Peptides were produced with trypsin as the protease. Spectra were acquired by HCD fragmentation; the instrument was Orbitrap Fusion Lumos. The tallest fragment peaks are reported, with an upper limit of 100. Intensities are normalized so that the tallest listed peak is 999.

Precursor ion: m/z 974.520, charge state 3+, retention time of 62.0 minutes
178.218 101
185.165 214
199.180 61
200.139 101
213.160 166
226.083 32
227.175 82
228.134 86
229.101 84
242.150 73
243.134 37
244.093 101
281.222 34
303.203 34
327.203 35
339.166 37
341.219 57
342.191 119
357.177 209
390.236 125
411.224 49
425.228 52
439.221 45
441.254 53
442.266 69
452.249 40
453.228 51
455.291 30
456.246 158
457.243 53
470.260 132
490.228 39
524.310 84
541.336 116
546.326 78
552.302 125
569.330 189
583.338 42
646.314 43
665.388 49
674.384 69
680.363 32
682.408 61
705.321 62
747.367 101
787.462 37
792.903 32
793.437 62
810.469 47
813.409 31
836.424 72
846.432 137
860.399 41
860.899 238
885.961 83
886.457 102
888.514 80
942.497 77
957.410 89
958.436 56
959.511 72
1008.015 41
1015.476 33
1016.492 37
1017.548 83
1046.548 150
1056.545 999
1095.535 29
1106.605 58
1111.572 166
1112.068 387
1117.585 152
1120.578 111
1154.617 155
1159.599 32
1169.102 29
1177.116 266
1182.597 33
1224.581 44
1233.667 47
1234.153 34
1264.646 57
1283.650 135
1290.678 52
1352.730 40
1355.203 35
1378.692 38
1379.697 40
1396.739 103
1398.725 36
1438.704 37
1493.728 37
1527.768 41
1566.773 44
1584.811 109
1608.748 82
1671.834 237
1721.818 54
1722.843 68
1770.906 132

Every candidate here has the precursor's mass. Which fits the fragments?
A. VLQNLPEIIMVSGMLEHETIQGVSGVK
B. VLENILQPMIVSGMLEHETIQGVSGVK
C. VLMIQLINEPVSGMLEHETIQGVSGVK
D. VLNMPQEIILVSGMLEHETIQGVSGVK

Answer B: VLENILQPMIVSGMLEHETIQGVSGVK.

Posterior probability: 99%
Identified fragments:
  185.165 a2
  199.180 internal IL-CO
  200.139 internal NI-CO
  213.160 b2
  226.083 internal EN-H2O
  227.175 internal IL
  228.134 internal NI
  229.101 internal PM
  242.150 internal LQ
  243.134 internal LE
  244.093 internal EN
  303.203 y3
  339.166 internal LEN-H2O
  341.219 internal NIL
  357.177 internal LEN
  390.236 y4
  439.221 b4-NH3
  441.254 internal PMIV
  456.246 b4
  470.260 internal LENI
  541.336 a5
  546.326 y6
  552.302 b5-NH3
  569.330 b5
  665.388 b6-NH3
  674.384 y7
  682.408 b6
  787.462 y8
  792.903 y15++
  793.437 b7-NH3
  810.469 b7
  836.424 y16++
  885.961 y17++
  886.457 y17++ M+1
  888.514 y9
  942.497 y18++
  1008.015 y19++
  1017.548 y10
  1056.545 y20++
  1111.572 y21-H2O++
  1112.068 y21-NH3++
  1120.578 y21++
  1154.617 y11
  1177.116 y22++
  1233.667 y23++
  1283.650 y12
  1290.678 y24++
  1355.203 y25++
  1379.697 y13-NH3
  1396.739 y13
  1527.768 y14
  1566.773 y15-H2O
  1584.811 y15
  1671.834 y16
  1770.906 y17